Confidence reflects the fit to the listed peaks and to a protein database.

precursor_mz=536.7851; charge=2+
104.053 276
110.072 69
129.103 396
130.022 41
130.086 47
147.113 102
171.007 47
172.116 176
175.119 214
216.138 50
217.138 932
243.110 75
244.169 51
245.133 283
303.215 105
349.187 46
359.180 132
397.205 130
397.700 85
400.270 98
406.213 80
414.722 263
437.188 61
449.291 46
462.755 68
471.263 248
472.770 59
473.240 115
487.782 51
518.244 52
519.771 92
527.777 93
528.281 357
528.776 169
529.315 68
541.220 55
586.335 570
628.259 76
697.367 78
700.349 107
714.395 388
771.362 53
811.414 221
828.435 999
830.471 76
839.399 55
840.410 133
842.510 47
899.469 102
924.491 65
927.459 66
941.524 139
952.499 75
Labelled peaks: 104.053 Imm-M, 129.103 y1-H2O, 130.086 y1-NH3, 147.113 y1, 217.138 a2, 243.110 int(NQ), 244.169 y2, 245.133 b2, 349.187 y6-NH3(2+), 359.180 b3, 400.270 y3, 406.213 y7-NH3(2+), 414.722 y7(2+), 462.755 y8-NH3(2+), 471.263 y8(2+), 527.777 precursor-H2O(2+), 528.281 precursor-NH3(2+), 529.315 y4, 586.335 y5, 697.367 y6-NH3, 714.395 y6, 811.414 y7-NH3, 828.435 y7, 924.491 y8-NH3, 941.524 y8
Peptide call: MLNQGERPK (0.99)
Elemental formula: C44H77N15O14S
Calculated mass: 1071.5495 Da
Error: +5.7 ppm
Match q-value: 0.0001
From protein: 5-formyltetrahydrofolate cyclo-ligase-like domain protein (DEACI_1651, A0A8S0W2U0)
Neutral mass: 1071.556 Da
Order taken from the database: none

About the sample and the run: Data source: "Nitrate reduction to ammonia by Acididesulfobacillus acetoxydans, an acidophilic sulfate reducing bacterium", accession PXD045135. Sample source (organism): Acididesulfobacillus acetoxydans. Sample details: strain: DSM 29876; material: cells; medium: anoxic basal medium with glycerol and yeast extract; time: mid-exponential phase; treatment: sulfate as electron acceptor (20 mM sulfate). For digestion, trypsin was used. Measured on Orbitrap Exploris 480 (HCD).